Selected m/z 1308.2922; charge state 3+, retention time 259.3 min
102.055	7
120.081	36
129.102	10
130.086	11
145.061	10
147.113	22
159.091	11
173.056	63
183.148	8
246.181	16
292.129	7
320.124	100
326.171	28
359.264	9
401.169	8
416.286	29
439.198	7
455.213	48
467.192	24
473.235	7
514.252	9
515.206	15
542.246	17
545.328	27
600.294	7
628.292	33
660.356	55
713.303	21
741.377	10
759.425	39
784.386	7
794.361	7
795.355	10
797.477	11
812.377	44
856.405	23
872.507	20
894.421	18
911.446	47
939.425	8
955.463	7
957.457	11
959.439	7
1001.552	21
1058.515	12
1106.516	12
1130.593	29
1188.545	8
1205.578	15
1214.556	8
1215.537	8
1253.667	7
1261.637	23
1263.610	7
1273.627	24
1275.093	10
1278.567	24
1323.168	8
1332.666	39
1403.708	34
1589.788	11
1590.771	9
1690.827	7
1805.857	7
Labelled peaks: immonium E 102.055; immonium F 120.081; y1-H2O 129.102; y1-NH3 130.086; a1 145.061; y1 147.113; immonium W 159.091; b1 173.056; y2 246.181; a2 292.129; b2 320.124; int PLD 326.171; y3 359.264; int PSDT 401.169; y4 416.286; a3 439.198; int PLDE 455.213; b3 467.192; int FPLD 473.235; int PSDTN 515.206; int PLDES 542.246; y5 545.328; int PSDTNI 628.292; y6 660.356; y7 759.425; y8 872.507; y16-H2O(2+) 894.421; y9 1001.552; y10 1130.593; y11 1261.637; y23(2+) 1273.627; b11 1278.567; y12 1332.666; y13 1403.708; y14 1589.788; y15 1690.827; y16 1805.857
Rank 1: [Carbamyl]-EFFPLDESGNVVPSDTNILDTWAAMEELVDEGLVK
Match confidence: 99%
Alternative assignments: nothing close
Chemical formula: C174H264N40O61S | Theoretical neutral mass: 3921.8506 Da | Mass error: +1.1 ppm | Bond coverage: 21 of 34

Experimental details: The sample under study is from Homo sapiens. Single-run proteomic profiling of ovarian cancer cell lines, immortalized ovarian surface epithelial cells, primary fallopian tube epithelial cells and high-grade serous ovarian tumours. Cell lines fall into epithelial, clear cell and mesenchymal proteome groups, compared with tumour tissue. Sample conditions: material: cell line; strain: KURAMOCHI. Digested with trypsin. Fragmentation: HCD.